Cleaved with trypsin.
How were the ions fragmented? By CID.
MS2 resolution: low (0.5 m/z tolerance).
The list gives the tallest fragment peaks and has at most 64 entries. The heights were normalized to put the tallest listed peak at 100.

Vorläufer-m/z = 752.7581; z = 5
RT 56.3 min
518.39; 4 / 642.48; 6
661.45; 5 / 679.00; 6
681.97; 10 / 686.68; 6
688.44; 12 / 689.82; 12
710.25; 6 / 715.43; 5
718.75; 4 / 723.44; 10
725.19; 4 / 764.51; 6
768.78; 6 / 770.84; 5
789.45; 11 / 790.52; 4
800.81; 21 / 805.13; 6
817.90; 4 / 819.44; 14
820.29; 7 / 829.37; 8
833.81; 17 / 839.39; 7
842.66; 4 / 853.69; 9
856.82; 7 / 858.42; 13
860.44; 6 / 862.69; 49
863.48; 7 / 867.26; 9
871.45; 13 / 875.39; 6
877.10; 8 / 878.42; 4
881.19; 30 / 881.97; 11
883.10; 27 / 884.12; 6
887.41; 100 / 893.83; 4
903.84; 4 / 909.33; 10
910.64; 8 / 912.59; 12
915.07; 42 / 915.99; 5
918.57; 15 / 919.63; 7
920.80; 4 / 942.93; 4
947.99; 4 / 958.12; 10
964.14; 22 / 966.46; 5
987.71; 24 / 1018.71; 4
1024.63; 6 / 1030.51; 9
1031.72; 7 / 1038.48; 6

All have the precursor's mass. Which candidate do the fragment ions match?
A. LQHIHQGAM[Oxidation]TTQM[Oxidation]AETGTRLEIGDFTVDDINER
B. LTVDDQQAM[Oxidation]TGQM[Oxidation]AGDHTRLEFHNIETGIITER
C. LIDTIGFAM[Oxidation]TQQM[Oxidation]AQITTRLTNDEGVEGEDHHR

Answer: B, LTVDDQQAM[Oxidation]TGQM[Oxidation]AGDHTRLEFHNIETGIITER. Matched b and y fragment ions: 7 for A, 22 for B and 2 for C.

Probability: 98%
Peak labels: {"y4": 518.39, "y6": 688.44, "y7": 789.45, "y7 isotope": 790.52, "y21+++": 819.44, "b8": 871.45, "y23+++": 881.19, "y24+++": 915.07, "y8": 918.57, "y8 isotope": 919.63, "y25+++": 964.14, "y26+++": 987.71, "y27+++": 1030.51}